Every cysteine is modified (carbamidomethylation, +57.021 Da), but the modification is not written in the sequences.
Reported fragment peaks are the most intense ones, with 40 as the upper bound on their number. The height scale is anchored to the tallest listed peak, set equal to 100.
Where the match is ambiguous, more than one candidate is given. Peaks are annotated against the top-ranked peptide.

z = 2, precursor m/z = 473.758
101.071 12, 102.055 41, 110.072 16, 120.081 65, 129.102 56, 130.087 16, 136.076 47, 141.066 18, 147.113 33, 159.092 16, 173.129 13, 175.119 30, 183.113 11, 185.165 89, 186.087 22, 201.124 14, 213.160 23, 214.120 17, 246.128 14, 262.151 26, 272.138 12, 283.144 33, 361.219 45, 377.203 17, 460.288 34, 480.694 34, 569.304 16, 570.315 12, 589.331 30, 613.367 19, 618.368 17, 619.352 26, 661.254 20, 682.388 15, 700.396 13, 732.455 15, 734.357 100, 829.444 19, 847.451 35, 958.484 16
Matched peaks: y1 +K (147.113), y3 +TE (377.203), y6 +DLE (734.357), b2 +VL (213.160), b5 +DLE (570.315), y1-H2O (129.102), y1-NH3 (130.087), a2 (185.165), Imm-E (102.055)
Proposed peptide: VLDLETEK
How sure: 0.99
PTMs: none; Calculated mass: 945.5019 Da; Intensity explained: 35%; Cleavages seen: 3 of 7; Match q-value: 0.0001; Species: Mus musculus
Likely also present: LRITESEEVVSR (3+), giving y1 (175.119), y2 (262.151), y3 (361.219), y4 (460.288), y5 (589.331), b5 (613.367), b6 (700.396), b7 (829.444), b8 (958.484)

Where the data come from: Sample species: Mus musculus. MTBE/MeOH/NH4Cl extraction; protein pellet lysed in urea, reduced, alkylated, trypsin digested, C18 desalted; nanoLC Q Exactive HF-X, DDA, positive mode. Conditions of this sample: genotype: wild type; health: healthy. Proteolysis was carried out with trypsin. The measurements used Q Exactive HF-X as the mass spectrometer and HCD for fragmentation.